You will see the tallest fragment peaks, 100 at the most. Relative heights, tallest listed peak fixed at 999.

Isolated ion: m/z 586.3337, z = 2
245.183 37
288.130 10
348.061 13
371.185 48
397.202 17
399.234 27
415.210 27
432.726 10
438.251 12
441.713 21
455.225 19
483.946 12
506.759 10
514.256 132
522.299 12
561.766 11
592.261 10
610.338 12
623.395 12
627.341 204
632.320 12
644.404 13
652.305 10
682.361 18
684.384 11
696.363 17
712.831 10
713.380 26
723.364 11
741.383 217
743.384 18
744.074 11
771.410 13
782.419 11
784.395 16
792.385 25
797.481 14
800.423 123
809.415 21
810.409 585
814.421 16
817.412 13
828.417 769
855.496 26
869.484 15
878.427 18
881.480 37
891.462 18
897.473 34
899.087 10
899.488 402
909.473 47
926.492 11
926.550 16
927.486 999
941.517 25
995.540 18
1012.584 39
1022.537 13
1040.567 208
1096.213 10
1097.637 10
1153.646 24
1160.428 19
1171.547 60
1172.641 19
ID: RELDLNSVLL
Chance of being right: 99%
PTMs: none; Elemental formula: C51H90N14O17; Monoisotopic mass: 1170.6608 Da; Bonds covered: 7 of 9; Protein match: Ribonuclease T2 (RNASET2, O00584); Residues the ladder does not order: R1-L3
Peak labels:
927.486 → b8
828.417 → b7
810.409 → b7-H2O
899.488 → a8
741.383 → b6
1040.567 → b9
627.341 → b5
514.256 → b4
800.423 → a7
909.473 → b8-H2O
1012.584 → a9
245.183 → y2
399.234 → b3
713.380 → a6
869.484 → y8-NH3
1022.537 → b9-H2O
723.364 → b6-H2O

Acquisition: The sample analysed here came from Homo sapiens. Conditions of this sample: material: pleural effusion cells; clinical group: epithelioid malignant pleural mesothelioma; extract: HLA class I peptides (W6/32 immunoprecipitation). No protease step here; the peptides were measured undigested. The spectra were recorded on Bruker Daltonics timsTOF series.